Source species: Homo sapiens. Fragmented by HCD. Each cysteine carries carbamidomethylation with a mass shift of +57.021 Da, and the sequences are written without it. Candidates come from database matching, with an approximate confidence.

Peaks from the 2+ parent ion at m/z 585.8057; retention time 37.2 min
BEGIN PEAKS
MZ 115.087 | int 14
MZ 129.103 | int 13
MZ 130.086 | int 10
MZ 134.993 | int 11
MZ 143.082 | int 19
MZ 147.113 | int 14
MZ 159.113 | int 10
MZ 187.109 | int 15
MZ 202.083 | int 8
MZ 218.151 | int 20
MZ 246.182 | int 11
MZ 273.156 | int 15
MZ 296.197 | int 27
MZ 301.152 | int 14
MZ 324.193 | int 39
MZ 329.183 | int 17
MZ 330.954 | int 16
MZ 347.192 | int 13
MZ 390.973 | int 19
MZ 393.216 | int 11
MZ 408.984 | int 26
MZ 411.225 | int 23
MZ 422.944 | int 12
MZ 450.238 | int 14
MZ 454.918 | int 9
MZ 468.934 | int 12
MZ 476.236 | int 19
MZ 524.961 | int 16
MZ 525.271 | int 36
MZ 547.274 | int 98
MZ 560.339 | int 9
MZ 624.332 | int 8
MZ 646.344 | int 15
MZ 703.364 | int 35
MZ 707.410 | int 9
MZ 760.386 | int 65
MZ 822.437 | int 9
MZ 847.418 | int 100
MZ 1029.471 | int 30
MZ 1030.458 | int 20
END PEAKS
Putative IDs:
1) (-17.03)-QLVSGGVAEEAK (99%)
Molecular formula: C50H83N13O19 | Theoretical neutral mass: 1169.5928 Da | Error: +3.4 ppm | Intensity explained: 71% | Source protein: 2-iminobutanoate/2-iminopropanoate deaminase (RIDA, P52758) | Protein's organism: Homo sapiens | Observed mass: 1169.597 Da
Labelled peaks: y1-H2O 129.103, y1-NH3 130.086, y1 147.113, internal-VS-CO 159.113, internal-VS 187.109, internal-SGG 202.083, y2 218.151, a3 296.197, internal-VSGG 301.152, b3 324.193, y3-H2O 329.183, y3 347.192, b4-H2O 393.216, b4 411.225, b5-H2O 450.238, y4 476.236, b6 525.271, y5 547.274, b7 624.332, y6 646.344, y7 703.364, y8 760.386, y9 847.418